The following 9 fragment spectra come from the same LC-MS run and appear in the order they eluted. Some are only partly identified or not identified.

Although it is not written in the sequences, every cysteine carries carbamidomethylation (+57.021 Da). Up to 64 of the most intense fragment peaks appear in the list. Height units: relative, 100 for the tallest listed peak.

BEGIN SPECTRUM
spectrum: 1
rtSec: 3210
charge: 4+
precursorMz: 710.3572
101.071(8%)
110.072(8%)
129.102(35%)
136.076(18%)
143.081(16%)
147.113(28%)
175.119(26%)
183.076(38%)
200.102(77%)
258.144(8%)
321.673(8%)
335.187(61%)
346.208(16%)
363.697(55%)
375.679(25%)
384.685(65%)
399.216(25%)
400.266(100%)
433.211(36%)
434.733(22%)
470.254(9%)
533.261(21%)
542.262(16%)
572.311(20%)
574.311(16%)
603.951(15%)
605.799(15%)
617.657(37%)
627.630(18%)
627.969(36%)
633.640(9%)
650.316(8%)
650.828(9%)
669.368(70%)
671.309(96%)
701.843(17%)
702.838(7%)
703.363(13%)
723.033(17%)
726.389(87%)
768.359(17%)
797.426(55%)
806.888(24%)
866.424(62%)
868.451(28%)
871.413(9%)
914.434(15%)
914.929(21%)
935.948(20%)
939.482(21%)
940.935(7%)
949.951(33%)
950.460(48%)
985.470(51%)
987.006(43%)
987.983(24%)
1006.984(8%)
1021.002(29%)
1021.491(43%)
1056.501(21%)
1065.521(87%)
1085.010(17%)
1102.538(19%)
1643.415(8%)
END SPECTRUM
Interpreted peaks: y3 at 400.266; b5 at 671.309; y7 at 726.389; internal AAG at 200.102; y6 at 669.368; b6++ at 384.685; y6++ at 335.187; y7++ at 363.697; y8 at 797.426; b18++ at 985.470; b17++ 13C at 950.460; y20++ at 987.006; b7++ at 433.211; b17++ at 949.951; b19++ at 1021.002; y9 at 868.451; y1 at 175.119; b6-H2O++ at 375.679; y8++ at 399.216; b14++ at 806.888; y9++ at 434.733; b16++ 13C at 914.929; b20++ at 1056.501; y5 at 572.311; b6 at 768.359; y22+++ at 723.033; b21++ at 1085.010; internal AA at 143.081; b4 at 542.262; b16++ at 914.434; y10++ at 470.254; b17+++ at 633.640; a1 at 101.071; b17-H2O++ at 940.935
Best hit: QRQEEPPPGPQRPDQSAAAAGPGDPKR isolated at M+1, 0.90

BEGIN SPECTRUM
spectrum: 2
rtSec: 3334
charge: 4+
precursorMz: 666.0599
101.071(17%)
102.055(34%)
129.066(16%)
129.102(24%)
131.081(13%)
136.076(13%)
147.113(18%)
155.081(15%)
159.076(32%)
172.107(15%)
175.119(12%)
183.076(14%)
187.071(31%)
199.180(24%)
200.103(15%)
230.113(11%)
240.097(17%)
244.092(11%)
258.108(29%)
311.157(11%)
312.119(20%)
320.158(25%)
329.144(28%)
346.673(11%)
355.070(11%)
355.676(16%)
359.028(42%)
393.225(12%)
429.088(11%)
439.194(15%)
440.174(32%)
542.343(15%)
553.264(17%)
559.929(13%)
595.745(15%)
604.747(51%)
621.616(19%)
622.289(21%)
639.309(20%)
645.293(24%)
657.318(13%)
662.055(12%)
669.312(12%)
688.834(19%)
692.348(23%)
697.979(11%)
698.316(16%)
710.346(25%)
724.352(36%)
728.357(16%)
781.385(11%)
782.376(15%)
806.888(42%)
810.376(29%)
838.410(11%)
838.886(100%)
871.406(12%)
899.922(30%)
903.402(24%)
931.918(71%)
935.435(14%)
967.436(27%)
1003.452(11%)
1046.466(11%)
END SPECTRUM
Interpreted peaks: y16++ at 838.886; y18++ at 931.918; y16-CH4SO++ at 806.888; y13++ at 724.352; imm E at 102.055; internal SA at 159.076; b4-NH3 at 440.174; internal GE at 187.071; y18-CH4SO++ at 899.922; y15++ at 810.376; internal EQ at 258.108; b3 at 329.144; y19++ at 967.436; b7-H2O at 710.346; y17++ at 903.402; y19+++ at 645.293; y1-H2O at 129.102; y13-CH4SO++ at 692.348; b3-NH3 at 312.119; b6-H2O at 639.309; y18+++ at 621.616; y12++ at 688.834; y1 at 147.113; a1 at 101.071; b5-NH3 at 553.264; internal EQ-H2O at 240.097; y21+++ 13C at 698.316; b7 at 728.357; internal AG at 129.066; b4-H2O at 439.194; b2 at 200.103; a2 at 172.107; b8-NH3 at 782.376; y5 at 542.343; b2-NH3 at 183.076; y19-CH4SO++ at 935.435; b6 at 657.318; internal SA-CO at 131.081; y17-CH4SO++ at 871.406; y21+++ at 697.979; b8-H2O at 781.385; y21++ at 1046.466; internal GEG at 244.092; b9-H2O at 838.410; internal SAA at 230.113
Best hit: QAEQLSAAGEGGDAGRM[Oxidation]DTEEARPAK, 0.99

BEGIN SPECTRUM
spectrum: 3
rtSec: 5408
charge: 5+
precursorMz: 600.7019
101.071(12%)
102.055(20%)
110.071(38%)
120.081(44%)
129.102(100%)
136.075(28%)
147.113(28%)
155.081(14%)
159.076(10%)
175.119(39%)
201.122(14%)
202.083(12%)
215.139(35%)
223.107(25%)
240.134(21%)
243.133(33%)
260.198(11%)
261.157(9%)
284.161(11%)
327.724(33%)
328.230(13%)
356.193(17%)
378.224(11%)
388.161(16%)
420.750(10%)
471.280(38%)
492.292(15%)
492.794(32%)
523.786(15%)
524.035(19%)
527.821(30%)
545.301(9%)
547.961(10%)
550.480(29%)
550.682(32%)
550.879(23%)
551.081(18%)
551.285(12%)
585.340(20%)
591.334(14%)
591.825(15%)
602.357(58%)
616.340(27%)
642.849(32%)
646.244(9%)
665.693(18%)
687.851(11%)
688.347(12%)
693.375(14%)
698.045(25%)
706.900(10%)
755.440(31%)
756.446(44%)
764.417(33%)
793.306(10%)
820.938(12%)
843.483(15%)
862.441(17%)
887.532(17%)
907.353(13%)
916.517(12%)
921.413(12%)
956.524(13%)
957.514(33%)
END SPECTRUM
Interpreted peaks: imm F at 120.081; y1 at 175.119; imm H at 110.071; y8++ at 471.280; y5++ at 327.724; y11++ at 642.849; y23^5 13C at 550.682; y9++ at 527.821; y23^5 at 550.480; imm Y at 136.075; y18+++ at 698.045; a2 at 223.107; y23^5 13C2 at 550.879; y10++ at 585.340; imm E at 102.055; y23^5 13C3 at 551.081; y17+++ at 665.693; b3 at 388.161; b7 at 907.353; y14++ at 820.938; b6 at 793.306; y7++ at 420.750; y12++ at 706.900; b5 at 646.244
Best hit: SYHEEFNPPKEPMKDDITGEPLIRR isolated at M+1, 0.90

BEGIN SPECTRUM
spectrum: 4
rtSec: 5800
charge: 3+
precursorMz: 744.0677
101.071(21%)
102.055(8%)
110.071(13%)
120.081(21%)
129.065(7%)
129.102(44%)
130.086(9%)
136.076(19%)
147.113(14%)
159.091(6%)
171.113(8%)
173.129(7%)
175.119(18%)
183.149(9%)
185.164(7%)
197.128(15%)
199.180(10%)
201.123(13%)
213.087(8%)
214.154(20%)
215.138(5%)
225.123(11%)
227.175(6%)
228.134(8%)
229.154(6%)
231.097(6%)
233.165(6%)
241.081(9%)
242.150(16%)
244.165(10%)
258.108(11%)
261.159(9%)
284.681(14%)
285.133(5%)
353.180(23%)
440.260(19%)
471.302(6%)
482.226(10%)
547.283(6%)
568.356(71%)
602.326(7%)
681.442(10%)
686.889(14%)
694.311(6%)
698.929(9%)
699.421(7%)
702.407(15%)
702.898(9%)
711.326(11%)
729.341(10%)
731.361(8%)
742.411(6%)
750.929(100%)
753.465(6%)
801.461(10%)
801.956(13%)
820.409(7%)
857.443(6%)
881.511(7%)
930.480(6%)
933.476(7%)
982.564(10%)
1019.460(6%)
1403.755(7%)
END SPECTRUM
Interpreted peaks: y15++ at 750.929; y5 at 568.356; y1-H2O at 129.102; b3-NH3 at 353.180; a1 at 101.071; a2 at 214.154; b2 at 242.150; internal LT-H2O at 197.128; y14++ at 702.407; y1 at 147.113; y5++ at 284.681; y16++ 13C at 801.956; internal QE at 258.108; b6-H2O at 711.326; b2-NH3 at 225.123; y6 at 681.442; b4-NH3 at 482.226; y9 at 982.564; y16++ at 801.461; b6 at 729.341; y1-NH3 at 130.086; imm E at 102.055; internal ET-H2O at 213.087; y8 at 881.511; y4 at 471.302; y15-NH3++ at 742.411; internal ET at 231.097; internal LT at 215.138
Best hit: QLQEETPPGGPLTEALPPARK isolated at M+1, 0.90

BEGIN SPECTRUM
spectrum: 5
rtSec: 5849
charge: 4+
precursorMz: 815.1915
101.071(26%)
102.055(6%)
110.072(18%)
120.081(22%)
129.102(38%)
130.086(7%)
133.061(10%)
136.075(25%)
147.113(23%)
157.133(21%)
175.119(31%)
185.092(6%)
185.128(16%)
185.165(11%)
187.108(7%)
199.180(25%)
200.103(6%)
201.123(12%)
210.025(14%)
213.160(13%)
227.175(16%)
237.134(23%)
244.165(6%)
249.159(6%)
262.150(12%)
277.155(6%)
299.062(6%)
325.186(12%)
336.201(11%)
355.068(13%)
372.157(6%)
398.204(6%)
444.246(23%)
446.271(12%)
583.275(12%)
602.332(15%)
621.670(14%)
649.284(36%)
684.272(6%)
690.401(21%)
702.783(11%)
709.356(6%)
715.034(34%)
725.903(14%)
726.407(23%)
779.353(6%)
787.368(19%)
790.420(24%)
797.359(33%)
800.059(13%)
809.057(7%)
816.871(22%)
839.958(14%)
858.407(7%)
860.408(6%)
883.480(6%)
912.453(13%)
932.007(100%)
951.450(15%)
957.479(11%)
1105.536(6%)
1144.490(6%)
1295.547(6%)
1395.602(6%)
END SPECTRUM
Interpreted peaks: y18++ at 932.007; y1 at 175.119; imm Q at 101.071; a2 at 199.180; y15++ at 790.420; y8++ at 444.246; y14++ 13C at 726.407; y13++ at 690.401; b2 at 227.175; y14++ at 725.903; y18+++ at 621.670; y16++ at 839.958; y6-H2O++ at 336.201; imm E at 102.055; y17++ at 883.480
Best hit: ILAAQGQLSAQGGAQPSVEAPAAPRPTATQLTR isolated at M+1, 0.90

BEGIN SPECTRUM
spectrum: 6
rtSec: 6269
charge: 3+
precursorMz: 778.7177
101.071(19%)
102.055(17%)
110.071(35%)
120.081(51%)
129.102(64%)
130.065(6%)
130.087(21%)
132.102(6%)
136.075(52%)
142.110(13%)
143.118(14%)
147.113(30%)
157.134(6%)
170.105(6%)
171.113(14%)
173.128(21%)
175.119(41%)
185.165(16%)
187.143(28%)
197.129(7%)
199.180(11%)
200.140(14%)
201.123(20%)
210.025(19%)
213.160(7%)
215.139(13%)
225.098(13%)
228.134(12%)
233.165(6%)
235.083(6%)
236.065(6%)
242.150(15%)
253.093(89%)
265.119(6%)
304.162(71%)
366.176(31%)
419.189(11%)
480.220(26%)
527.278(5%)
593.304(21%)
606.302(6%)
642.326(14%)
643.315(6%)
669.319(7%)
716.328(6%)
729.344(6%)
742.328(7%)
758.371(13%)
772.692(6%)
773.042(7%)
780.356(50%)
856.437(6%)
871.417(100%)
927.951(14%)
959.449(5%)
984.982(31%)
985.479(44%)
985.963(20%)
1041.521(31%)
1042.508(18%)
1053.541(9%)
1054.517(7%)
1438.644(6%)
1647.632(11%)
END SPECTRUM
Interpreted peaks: y16++ at 871.417; b2 at 253.093; y2 at 304.162; imm F at 120.081; y18++ 13C at 985.479; y1 at 175.119; imm H at 110.071; y19++ at 1041.521; b3 at 366.176; y18++ at 984.982; b4 at 480.220; b5 at 593.304; imm Q at 101.071; imm E at 102.055; y17++ at 927.951; internal IN-CO at 200.140; a2 at 225.098; internal IN at 228.134; y3 at 419.189; y9 at 1053.541; precursor-NH3+++ at 773.042; b2-H2O at 235.083; y9++ at 527.278
Best hit: DHINLPGFSGQN[Deamidated]PLRGPNDER, 0.45 / DHINLPGFSGQ[Deamidated]NPLRGPNDER, 0.40
These differ only in where the modification sits.

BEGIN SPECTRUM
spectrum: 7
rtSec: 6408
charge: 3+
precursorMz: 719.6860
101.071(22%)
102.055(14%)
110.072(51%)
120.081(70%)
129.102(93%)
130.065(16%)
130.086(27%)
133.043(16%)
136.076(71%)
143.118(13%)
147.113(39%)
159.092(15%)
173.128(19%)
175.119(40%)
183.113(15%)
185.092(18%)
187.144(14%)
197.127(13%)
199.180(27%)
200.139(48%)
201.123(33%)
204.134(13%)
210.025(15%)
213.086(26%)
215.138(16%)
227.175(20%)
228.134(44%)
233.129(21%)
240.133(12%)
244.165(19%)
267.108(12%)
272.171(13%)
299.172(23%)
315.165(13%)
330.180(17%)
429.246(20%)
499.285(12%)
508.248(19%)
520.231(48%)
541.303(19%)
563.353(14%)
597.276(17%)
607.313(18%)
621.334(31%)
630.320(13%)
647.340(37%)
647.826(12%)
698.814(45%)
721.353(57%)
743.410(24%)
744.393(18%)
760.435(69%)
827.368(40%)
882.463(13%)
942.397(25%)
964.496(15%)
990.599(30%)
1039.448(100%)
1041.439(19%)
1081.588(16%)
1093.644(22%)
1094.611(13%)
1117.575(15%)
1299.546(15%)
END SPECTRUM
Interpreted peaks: y8 at 1039.448; imm Y at 136.076; b6 at 760.435; y8++ at 520.231; y11++ at 698.814; y6 at 827.368; y1 at 175.119; b5 at 647.340; y7 at 942.397; b6-NH3 at 743.410; imm Q at 101.071; b7++ at 429.246; y4 at 597.276; imm C(cam) at 133.043; y10 at 1299.546; imm E at 102.055; b5-NH3 at 630.320
Best hit: KYQLNLPPYPDTECVYR isolated at M+1, 0.90

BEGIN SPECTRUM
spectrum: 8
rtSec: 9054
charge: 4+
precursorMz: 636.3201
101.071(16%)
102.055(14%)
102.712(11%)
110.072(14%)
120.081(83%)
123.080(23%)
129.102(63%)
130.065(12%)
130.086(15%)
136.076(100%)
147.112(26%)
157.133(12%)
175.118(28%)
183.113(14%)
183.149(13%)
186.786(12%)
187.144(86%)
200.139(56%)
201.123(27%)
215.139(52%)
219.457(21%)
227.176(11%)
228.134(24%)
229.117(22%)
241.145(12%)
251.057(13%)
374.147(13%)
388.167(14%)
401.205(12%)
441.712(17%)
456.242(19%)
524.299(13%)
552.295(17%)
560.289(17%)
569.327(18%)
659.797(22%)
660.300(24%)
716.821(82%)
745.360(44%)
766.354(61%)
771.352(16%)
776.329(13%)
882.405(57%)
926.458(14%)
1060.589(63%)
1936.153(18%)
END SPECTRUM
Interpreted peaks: imm Y at 136.076; y12++ at 716.821; y13++ at 766.354; y8 at 882.405; y7 at 745.360; y1 at 175.118; a2 at 201.123; y11++ 13C at 660.300; b2 at 229.117; y11++ at 659.797; b4 at 456.242; b5 at 569.327; y8++ at 441.712; b5-NH3 at 552.295; imm Q at 101.071; imm H at 110.072; imm E at 102.055; internal VNC at 374.147
Best hit: LDINLLDNVVNCLYHGEGAQQR isolated at M+1, 0.90

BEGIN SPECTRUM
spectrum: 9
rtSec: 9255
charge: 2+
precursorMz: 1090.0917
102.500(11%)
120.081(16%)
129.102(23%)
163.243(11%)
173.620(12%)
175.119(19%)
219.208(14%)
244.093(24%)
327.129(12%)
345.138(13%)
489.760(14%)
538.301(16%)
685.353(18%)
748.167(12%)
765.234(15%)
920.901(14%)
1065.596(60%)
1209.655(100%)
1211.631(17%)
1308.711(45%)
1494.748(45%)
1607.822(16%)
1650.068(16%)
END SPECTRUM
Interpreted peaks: y11 at 1209.655; y9 at 1065.596; y12 at 1308.711; internal NE at 244.093; y1 at 175.119; y5 at 685.353; y4 at 538.301; imm F at 120.081; internal NET at 345.138; internal NET-H2O at 327.129
Best hit: LLNETLGEVGSPGLLFYSLR isolated at M+1, 0.50 / LLN[Deamidated]ETLGEVGSPGLLFYSLR, 0.40
Either deamidation, or the instrument picked a heavier isotope.

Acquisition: Sample species: Homo sapiens. The sample: strain: primary erythroid progenitor (CFU-E) cells; material: whole cell lysate; clinical group: healthy donor; treatment: unstimulated, growth factor deprived; method: label-free LC-MS/MS, Q Exactive. The protease used was trypsin. Method used for fragmentation: HCD.